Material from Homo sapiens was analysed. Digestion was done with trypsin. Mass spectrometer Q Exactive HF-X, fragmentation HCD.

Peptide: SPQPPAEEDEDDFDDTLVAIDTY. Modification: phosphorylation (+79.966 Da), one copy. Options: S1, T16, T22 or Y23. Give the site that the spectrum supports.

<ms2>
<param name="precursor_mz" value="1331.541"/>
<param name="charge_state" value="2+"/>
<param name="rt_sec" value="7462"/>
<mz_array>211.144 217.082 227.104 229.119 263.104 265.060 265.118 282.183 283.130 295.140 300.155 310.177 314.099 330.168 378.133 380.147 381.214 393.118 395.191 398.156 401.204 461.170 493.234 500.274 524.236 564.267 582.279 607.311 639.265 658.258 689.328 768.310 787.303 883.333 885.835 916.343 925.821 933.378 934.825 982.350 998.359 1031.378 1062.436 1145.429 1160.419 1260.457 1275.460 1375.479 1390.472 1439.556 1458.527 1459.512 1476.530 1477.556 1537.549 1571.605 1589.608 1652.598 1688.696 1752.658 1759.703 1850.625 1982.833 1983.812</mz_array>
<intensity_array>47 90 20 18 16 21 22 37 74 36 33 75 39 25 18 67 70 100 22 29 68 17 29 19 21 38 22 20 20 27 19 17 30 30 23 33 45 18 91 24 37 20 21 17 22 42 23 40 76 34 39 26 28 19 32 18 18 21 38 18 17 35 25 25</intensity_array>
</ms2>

The assignment to S1 agrees with b3 at 393.118, b8 at 916.343 and b12 at 1390.472, while the assignment to T16 does not. The ion evidence from y2 at 283.130, b3 at 393.118 and b12 at 1390.472 matches a modified S1 and not a modification on T22. The observation of y2 at 283.130, b3 at 393.118 and b12 at 1390.472 is consistent with S1 and inconsistent with Y23. S1 carries the modification: S[+79.9663]PQPPAEEDEDDFDDTLVAIDTY.

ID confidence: secure, 98%
Peak assignments: {"y2": 283.130, "y3": 398.156, "y5": 582.279, "b2": 265.060, "b3": 393.118, "b6": 658.258, "b7": 787.303, "b8": 916.343, "b9": 1031.378, "b10": 1160.419, "b11": 1275.460, "b12": 1390.472, "b13": 1537.549, "y2-18": 265.118, "y3-18": 380.147, "y4-18": 493.234, "y5-18": 564.267, "b3-98": 295.140, "b7-98": 689.328, "b10-98": 1062.436, "b13-98": 1439.556, "b16-18": 1850.625, "b18-98": 1982.833, "int. AID": 300.155, "int. DTL": 330.168, "int. DDF": 378.133, "int. PPAE": 395.191, "int. AIDT": 401.204, "int. PPAEE": 524.236, "int. PPAEED": 639.265}